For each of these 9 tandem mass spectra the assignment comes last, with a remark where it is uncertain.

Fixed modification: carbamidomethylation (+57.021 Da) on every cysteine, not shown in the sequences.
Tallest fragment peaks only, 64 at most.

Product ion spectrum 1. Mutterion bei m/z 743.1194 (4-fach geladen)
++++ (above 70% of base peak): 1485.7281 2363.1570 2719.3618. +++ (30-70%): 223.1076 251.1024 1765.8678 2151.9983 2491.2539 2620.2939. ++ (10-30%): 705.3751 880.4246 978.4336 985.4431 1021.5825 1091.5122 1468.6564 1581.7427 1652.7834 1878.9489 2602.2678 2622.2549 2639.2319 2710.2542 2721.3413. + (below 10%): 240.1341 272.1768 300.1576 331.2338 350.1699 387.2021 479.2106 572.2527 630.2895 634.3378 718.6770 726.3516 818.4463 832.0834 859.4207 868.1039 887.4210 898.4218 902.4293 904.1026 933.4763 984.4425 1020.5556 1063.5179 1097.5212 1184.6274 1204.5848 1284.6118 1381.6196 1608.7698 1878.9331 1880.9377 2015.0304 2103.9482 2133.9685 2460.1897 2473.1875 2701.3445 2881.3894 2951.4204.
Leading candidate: SYVEKPNCIILAISPANQDIATSDAIK + a calcium ion in place of two protons (+37.947 Da) (site open)
Est. probability: 90%
Peak assignments: a2 = 223.1076; b2 = 251.1024; internal DAI = 300.1576; y3 = 331.2338; b3 = 350.1699; b4 = 479.2106; y6 = 634.3378; y7 = 705.3751; b8 = 978.4336; a9 = 1063.5179; b9 = 1091.5122; y13 = 1381.6196; y14 = 1468.6564; y15 = 1581.7427; y16 = 1652.7834; y17 = 1765.8678; y18 = 1878.9489; b19-H2O = 2133.9685; b19 = 2151.9983; y22 = 2363.1570; y23 = 2491.2539; y24-H2O = 2602.2678; y24 = 2620.2939; b24 = 2639.2319; y25-H2O = 2701.3445; b25 = 2710.2542; y25 = 2719.3618

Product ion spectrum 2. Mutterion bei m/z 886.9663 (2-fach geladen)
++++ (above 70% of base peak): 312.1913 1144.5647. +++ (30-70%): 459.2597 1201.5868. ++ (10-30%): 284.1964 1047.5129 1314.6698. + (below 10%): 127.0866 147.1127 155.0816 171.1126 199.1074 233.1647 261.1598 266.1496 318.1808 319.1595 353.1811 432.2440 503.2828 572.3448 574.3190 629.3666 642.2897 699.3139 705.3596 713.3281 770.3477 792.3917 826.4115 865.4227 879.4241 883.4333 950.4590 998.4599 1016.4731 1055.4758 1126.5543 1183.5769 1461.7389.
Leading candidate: [Formyl]-GIIFLGPPASSMAALGDK
Est. probability: 90%
Mass error: +0.1 ppm | Backbone bonds with an ion: 15 of 17 | Stretches of unproven order: G1-I2, G16-D17
Peak assignments: internal GP-CO = 127.0866; y1 = 147.1127; internal GP = 155.0816; a2 = 171.1126; b2 = 199.1074; internal IF-CO = 233.1647; internal IF = 261.1598; internal PPA = 266.1496; a3 = 284.1964; b3 = 312.1913; internal FLG = 318.1808; y3 = 319.1595; internal PPAS = 353.1811; y4 = 432.2440; b4 = 459.2597; y5 = 503.2828; b5 = 572.3448; y6 = 574.3190; b6 = 629.3666; y7 = 705.3596; y8 = 792.3917; y9 = 879.4241; y10 = 950.4590; y11 = 1047.5129; y12-H2O = 1126.5543; y12 = 1144.5647; y13-H2O = 1183.5769; y13 = 1201.5868; y14 = 1314.6698; y15 = 1461.7389

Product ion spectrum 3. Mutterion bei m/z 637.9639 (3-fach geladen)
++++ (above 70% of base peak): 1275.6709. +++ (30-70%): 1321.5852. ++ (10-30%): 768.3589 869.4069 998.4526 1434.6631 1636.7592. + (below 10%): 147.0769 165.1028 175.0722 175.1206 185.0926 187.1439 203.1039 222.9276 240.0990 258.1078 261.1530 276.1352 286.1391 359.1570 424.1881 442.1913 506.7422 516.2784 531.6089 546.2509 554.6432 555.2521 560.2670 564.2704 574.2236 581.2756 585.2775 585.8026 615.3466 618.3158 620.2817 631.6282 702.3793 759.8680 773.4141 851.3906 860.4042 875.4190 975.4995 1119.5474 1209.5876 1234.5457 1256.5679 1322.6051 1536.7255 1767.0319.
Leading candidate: SSTTTISDGSSDASVSD[Dehydrated]GKK
Est. probability: 80%
Runners-up: SSTTTISDGSSDASVS[Dehydrated]DGKK - 10%
The site of the modification is ambiguous.
Peak assignments for the first candidate: a2 = 147.0769; b2 = 175.0722; b3-H2O = 258.1078; b4-H2O = 359.1570; y5 = 516.2784; y12^2+ = 560.2670; y6 = 615.3466; y7 = 702.3793; y16^2+ = 768.3589; y8 = 773.4141; y18-H2O^2+ = 860.4042; y18^2+ = 869.4069; y12 = 1119.5474; y13 = 1234.5457; y14 = 1321.5852; y15 = 1434.6631; y17 = 1636.7592

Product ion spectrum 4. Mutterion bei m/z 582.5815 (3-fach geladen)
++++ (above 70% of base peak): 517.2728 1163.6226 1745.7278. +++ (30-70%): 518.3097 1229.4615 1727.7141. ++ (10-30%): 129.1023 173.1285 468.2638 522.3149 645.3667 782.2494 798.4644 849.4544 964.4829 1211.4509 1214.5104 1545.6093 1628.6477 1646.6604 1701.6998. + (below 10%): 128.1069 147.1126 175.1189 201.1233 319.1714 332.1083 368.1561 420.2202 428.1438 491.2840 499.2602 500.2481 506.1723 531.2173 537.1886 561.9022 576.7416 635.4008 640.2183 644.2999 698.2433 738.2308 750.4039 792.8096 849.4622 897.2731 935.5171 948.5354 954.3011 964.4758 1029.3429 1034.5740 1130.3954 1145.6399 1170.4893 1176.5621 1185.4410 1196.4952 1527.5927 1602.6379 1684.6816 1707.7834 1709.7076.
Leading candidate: VTSEDPDDGFKPTSGR with a calcium ion in place of two protons (+37.947 Da); the site is not settled
Est. probability: 90%
Peak assignments: a2 = 173.1285; y1 = 175.1189; b2 = 201.1233; y3 = 319.1714; internal SED = 332.1083; y4 = 420.2202; y5-H2O = 499.2602; y5-NH3 = 500.2481; y5 = 517.2728; y6 = 645.3667; internal PD[Cation:Ca]DGFK = 698.2433; b7 = 782.2494; y8 = 849.4544; b8 = 897.2731; b9 = 954.3011; y9 = 964.4829; y11-H2O = 1196.4952; b11-H2O = 1211.4509; y11 = 1214.5104; b11 = 1229.4615; y14-H2O = 1527.5927; y14 = 1545.6093; y15-H2O = 1628.6477; y15 = 1646.6604; parent = 1745.7278

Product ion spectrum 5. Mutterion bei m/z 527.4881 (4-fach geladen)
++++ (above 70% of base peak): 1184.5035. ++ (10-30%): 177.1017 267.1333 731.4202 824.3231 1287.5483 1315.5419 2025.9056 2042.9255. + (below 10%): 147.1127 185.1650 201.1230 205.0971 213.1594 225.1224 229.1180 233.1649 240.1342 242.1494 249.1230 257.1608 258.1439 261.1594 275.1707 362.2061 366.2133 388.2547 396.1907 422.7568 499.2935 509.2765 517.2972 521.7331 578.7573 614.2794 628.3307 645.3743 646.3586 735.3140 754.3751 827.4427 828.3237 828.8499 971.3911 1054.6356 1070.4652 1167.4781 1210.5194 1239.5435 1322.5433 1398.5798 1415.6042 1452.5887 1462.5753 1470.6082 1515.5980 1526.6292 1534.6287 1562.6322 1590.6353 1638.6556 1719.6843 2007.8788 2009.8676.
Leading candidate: GFLQQPDFVNMM[Oxidation]QEIQK and a calcium ion in place of two protons (+37.947 Da), position not fixed by the fragments
Est. probability: 55%
Runners-up: GFLQQPDFVNM[Oxidation]MQEIQK with a calcium ion in place of two protons (+37.947 Da); the site is not settled - 35%
The site of the modification is ambiguous.
Peak assignments for the first candidate: y1 = 147.1127; a2 = 177.1017; b2 = 205.0971; internal FL-CO = 233.1649; internal LQ = 242.1494; y2-H2O = 257.1608; y2-NH3 = 258.1439; internal FL = 261.1594; y2 = 275.1707; y3 = 388.2547; y4 = 517.2972; y5-NH3 = 628.3307; b7 = 824.3231; b8 = 971.3911; b9 = 1070.4652; b10-NH3 = 1167.4781; b10 = 1184.5035; a11 = 1287.5483; b11 = 1315.5419; b12-CH4SO = 1398.5798; b12 = 1462.5753; b13-CH4SO = 1526.6292; a13 = 1562.6322; b13 = 1590.6353; b14 = 1719.6843

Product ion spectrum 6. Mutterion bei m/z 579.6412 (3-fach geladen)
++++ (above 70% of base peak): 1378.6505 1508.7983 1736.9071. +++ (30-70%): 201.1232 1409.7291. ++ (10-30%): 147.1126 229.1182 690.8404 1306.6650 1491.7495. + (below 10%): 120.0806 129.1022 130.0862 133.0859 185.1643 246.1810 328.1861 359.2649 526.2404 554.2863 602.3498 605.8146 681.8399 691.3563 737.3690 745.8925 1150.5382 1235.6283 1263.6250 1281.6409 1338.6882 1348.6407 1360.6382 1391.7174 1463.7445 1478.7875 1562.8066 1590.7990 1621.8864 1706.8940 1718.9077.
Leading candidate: none found

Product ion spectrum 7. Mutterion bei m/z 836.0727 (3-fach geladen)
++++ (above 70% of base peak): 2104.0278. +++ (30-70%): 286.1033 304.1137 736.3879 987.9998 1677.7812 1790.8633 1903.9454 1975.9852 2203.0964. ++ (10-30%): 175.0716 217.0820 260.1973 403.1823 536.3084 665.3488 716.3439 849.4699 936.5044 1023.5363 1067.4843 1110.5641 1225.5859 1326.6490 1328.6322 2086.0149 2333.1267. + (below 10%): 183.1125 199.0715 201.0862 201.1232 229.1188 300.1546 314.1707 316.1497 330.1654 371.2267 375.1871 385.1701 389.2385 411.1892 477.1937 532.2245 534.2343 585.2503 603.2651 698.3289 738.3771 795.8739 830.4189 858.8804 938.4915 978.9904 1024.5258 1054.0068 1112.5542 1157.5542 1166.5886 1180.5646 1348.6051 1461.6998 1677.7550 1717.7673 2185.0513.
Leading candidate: none found

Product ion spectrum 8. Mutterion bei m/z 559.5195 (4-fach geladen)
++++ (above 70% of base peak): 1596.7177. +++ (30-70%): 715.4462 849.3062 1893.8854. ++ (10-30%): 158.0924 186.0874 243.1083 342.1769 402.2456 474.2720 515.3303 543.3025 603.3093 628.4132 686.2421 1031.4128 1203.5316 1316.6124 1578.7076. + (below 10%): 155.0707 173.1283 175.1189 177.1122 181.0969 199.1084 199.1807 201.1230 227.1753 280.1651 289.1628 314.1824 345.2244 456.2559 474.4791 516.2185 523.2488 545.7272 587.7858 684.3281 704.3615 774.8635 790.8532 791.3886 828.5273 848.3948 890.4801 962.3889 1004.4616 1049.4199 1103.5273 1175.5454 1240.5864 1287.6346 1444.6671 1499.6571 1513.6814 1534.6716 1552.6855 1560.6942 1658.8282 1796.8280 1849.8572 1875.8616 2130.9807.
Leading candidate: NAGVPTVPGSDGLLQSTEEAVR with a calcium ion in place of two protons (+37.947 Da); the site is not settled
Est. probability: 90%
Peak assignments: a2 = 158.0924; internal TV-CO = 173.1283; y1 = 175.1189; internal PT-H2O = 181.0969; b2 = 186.0874; internal PT = 199.1084; internal LL-CO = 199.1807; internal TV = 201.1230; internal LL = 227.1753; b3 = 243.1083; a4 = 314.1824; b4 = 342.1769; y3 = 345.2244; y4-H2O = 456.2559; y4 = 474.2720; b6-NH3 = 523.2488; y5 = 603.3093; y6 = 704.3615; y7 = 791.3886; y16^2+ = 848.3948; b13 = 1203.5316; b14 = 1316.6124; b15 = 1444.6671; y14 = 1499.6571; b16-H2O = 1513.6814; y15-H2O = 1578.7076; y15 = 1596.7177; y17 = 1796.8280; y18-H2O = 1875.8616; y18 = 1893.8854

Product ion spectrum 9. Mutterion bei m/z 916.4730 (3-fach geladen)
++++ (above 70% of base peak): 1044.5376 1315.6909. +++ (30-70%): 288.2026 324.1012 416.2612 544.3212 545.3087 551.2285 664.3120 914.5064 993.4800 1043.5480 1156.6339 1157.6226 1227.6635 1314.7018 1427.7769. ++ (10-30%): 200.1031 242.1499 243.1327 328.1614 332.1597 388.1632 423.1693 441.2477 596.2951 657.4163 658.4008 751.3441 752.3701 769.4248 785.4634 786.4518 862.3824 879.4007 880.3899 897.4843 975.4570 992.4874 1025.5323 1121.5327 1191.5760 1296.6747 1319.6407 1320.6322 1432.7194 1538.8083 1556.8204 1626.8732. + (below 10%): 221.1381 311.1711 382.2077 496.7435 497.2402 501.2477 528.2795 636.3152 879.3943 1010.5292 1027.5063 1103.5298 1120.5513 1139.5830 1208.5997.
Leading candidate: YCVQLSQIQAQISALEEQLQQIR selected as M+1
Est. probability: 70%
Runners-up: YCVQLSQIQAQ[Deamidated]ISALEEQLQQIR - 15%
Either deamidation, or the instrument picked a heavier isotope.
Peak assignments for the first candidate: internal QA = 200.1031; internal QL = 242.1499; internal LE = 243.1327; y2 = 288.2026; b2 = 324.1012; internal QAQ = 328.1614; internal CVQ = 388.1632; y3 = 416.2612; b3 = 423.1693; internal QIQA = 441.2477; internal CVQL = 501.2477; y4 = 544.3212; b4 = 551.2285; a5 = 636.3152; b5 = 664.3120; b6 = 751.3441; y13-H2O^2+ = 769.4248; y6 = 785.4634; b7-NH3 = 862.3824; b7 = 879.4007; y7-NH3 = 897.4843; y7 = 914.5064; b8-NH3 = 975.4570; b8 = 992.4874; y8-H2O = 1025.5323; y8 = 1043.5480; b9 = 1120.5513; y9 = 1156.6339; b10 = 1191.5760; y10 = 1227.6635; y11 = 1314.7018; b11 = 1319.6407; y12 = 1427.7769; b12 = 1432.7194; y13-NH3 = 1538.8083; y14 = 1626.8732

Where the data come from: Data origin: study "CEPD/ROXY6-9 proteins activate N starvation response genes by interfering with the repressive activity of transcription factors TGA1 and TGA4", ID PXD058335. The analysed material came from Arabidopsis thaliana. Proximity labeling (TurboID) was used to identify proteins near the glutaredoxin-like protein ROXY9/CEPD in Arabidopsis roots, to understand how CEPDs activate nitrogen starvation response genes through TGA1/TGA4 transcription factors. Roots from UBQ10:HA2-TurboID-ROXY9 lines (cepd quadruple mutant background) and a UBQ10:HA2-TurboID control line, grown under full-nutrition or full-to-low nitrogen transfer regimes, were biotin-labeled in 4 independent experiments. Protein cleavage by trypsin. Mass spectrometer used: Q Exactive HF. Processing: isotope clusters collapsed and converted to charge 1; other peaks left as measured.